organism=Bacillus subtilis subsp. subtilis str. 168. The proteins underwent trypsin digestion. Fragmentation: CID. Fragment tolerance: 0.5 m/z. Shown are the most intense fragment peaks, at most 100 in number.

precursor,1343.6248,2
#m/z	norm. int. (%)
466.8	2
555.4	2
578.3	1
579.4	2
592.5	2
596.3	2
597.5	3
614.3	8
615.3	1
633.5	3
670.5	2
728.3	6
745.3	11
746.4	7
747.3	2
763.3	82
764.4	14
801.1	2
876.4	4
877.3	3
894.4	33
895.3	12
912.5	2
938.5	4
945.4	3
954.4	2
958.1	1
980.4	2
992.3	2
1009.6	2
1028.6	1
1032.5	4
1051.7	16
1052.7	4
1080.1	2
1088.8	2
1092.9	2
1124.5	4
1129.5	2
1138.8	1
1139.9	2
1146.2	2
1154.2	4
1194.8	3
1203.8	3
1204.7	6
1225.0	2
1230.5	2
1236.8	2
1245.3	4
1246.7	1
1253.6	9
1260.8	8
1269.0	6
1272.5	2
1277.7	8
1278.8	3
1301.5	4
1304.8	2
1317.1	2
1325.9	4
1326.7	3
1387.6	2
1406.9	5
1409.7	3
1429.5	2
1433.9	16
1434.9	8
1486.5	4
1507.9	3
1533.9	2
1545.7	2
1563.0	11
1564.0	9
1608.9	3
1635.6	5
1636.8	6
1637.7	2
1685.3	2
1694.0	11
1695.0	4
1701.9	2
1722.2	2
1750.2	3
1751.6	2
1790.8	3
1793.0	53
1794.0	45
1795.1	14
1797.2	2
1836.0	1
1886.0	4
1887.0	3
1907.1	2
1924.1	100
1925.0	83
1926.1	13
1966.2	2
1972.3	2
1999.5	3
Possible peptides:
- TTDVTGIIHLPEGVEMVMPGDNTEM (0.99)
Chemical formula: C113H184N28O41S3; Intensity explained: 72%; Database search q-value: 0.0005; Observed mass: 2685.235 Da; Peptide ends: one end was not made by the enzyme
Peaks accounted for: 745.3 = y7-H2O, 763.3 = y7, 764.4 = y7 M+1, 876.4 = y8-H2O, 894.4 = y8, 895.3 = y8 M+1, 938.5 = b9, 1051.7 = b10, 1052.7 = b10 M+1, 1124.5 = y10, 1253.6 = y11, 1277.7 = b12, 1278.8 = b12 M+1, 1409.7 = y13, 1433.9 = b14, 1434.9 = b14 M+1, 1563.0 = b15, 1564.0 = b15 M+1, 1635.6 = y15, 1694.0 = b16, 1695.0 = b16 M+1, 1793.0 = b17, 1794.0 = b17 M+1, 1886.0 = y17, 1887.0 = y17 M+1, 1924.1 = b18, 1925.0 = b18 M+1